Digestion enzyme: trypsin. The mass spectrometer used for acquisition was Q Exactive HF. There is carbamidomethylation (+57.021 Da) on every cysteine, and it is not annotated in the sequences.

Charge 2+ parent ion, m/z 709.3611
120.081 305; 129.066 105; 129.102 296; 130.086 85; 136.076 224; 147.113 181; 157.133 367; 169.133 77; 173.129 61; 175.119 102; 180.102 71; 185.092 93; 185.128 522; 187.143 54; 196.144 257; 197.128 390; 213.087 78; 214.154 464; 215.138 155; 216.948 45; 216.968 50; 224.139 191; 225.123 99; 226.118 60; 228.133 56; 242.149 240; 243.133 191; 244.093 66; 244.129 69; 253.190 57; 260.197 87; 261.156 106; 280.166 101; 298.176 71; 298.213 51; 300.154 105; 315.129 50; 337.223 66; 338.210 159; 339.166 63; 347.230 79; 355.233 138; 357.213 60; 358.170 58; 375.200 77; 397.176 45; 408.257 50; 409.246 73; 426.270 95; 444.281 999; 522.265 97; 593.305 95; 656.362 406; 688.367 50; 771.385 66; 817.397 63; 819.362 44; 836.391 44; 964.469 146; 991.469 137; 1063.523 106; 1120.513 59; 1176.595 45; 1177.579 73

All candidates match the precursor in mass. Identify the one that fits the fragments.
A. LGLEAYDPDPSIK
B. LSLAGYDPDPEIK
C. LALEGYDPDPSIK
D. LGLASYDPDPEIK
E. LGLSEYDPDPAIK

The answer is C.

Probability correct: 0.99
Fragment ions:
- y1 +K, 147.113
- y2 +I, 260.197
- y3 +S, 347.230
- y4 +P, 444.281
- y6 +PD, 656.362
- y7 +D, 771.385
- y9 +GY, 991.469
- y10 +E, 1120.513
- b2 +LA, 185.128
- b3 +L, 298.213
- y1-H2O, 129.102
- y1-NH3, 130.086
- y4-H2O, 426.270
- b4-H2O, 409.246
- a2, 157.133
- int(PSI-H2O), 280.166
- int(PSI), 298.176
- int(LEG), 300.154
- imm(Y), 136.076
Looks chimeric with: QLLAGVQDAFNNK (2+, m/z 709.38): b2 242.149, y2 261.156, b3 355.233, y3 375.200, y4 522.265, y5 593.305, y7 836.391, y11 1176.595